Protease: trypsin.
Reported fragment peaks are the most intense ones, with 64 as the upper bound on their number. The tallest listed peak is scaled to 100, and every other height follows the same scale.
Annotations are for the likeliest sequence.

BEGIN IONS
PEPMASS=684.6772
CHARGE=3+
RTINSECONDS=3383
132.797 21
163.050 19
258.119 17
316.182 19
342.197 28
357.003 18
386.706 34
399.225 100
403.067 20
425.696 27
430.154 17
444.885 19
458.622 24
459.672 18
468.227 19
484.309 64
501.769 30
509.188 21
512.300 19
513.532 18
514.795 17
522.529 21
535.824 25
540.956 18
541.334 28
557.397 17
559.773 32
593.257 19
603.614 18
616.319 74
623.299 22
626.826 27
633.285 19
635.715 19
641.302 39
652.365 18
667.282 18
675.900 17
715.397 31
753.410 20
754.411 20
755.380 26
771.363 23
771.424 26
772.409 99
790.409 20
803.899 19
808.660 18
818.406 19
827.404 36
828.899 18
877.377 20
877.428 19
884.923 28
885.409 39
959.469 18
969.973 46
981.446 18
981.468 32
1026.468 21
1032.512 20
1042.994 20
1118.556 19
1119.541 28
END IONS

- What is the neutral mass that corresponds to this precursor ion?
  That works out to 2051.010 Da: (m/z − 1.00728) × 3.

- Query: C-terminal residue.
  Lysine, i.e. K.

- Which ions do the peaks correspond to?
  616.319 -> y5 | 715.397 -> y6 +V | 772.409 -> y7 +G | 386.706 -> y7²⁺ | 1118.556 -> y10 +SC[Carbamidomethyl]V | 559.773 -> y10²⁺ | 641.302 -> y11²⁺ +Y | 827.404 -> y15²⁺ | 884.923 -> y16²⁺ +D | 969.973 -> y18²⁺ +GI | 399.225 -> b4 | 512.300 -> b5 +L | 771.424 -> b8 +GTT | 755.380 -> y7-NH3 | 818.406 -> y15-H2O²⁺ | 652.365 -> b7-H2O | 753.410 -> b8-H2O | 484.309 -> a5

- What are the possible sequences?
  IGIDLGTTYSC[Carbamidomethyl]VGVFQHGK 99%

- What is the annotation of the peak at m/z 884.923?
  m/z 884.923 is assigned as y16²⁺, that is, the last 16 residues (DLGTTYSCVGVFQHGK), charge 2+.